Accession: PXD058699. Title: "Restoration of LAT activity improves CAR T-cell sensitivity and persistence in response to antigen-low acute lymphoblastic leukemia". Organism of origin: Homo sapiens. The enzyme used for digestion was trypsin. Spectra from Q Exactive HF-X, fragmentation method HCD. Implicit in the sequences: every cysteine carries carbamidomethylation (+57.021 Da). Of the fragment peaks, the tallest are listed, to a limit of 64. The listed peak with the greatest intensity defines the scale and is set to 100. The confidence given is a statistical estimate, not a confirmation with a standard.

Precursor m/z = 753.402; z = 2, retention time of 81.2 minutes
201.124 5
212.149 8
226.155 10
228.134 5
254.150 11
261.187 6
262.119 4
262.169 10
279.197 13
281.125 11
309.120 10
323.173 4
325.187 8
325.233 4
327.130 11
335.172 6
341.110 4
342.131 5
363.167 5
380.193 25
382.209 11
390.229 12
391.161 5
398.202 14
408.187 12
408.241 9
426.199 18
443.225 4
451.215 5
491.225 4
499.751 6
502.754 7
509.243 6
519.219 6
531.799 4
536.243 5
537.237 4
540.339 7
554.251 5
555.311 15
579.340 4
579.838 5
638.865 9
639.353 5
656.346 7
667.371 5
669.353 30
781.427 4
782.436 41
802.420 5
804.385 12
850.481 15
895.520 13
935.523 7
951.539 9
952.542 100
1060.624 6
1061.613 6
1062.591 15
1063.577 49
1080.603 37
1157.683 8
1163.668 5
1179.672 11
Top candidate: GDGPVQGIINFEQK(+4.03)
Conf.: confident
Theoretical neutral mass: 1504.7824 Da | Intensity explained: 70% | Backbone bonds with an ion: 11 of 13 | Organism: Homo sapiens | Neutral mass: 1504.789 Da
Marked peaks: 952.542 = y8, 1063.577 = y9-17, 782.436 = y6, 1080.603 = y9, 669.353 = y5, 426.199 = b5, 555.311 = y4, 1062.591 = y9-18, 398.202 = a5, 895.520 = y7, 279.197 = y2, 390.229 = y3-18, 408.187 = b5-18, 327.130 = b4, 1179.672 = y10, 382.209 = internal-GPVQ, 254.150 = internal-GPV, 262.169 = y2-17, 309.120 = b4-18, 638.865 = y11^2+, 408.241 = y3, 325.187 = internal-PVQ, 935.523 = y8-17, 519.219 = internal-NFEQ, 261.187 = y2-18, 391.161 = internal-NFE, 667.371 = y12^2+, 536.243 = b6-18, 228.134 = internal-VQ, 537.237 = b6-17, 262.119 = internal-NF, 531.799 = y9-18^2+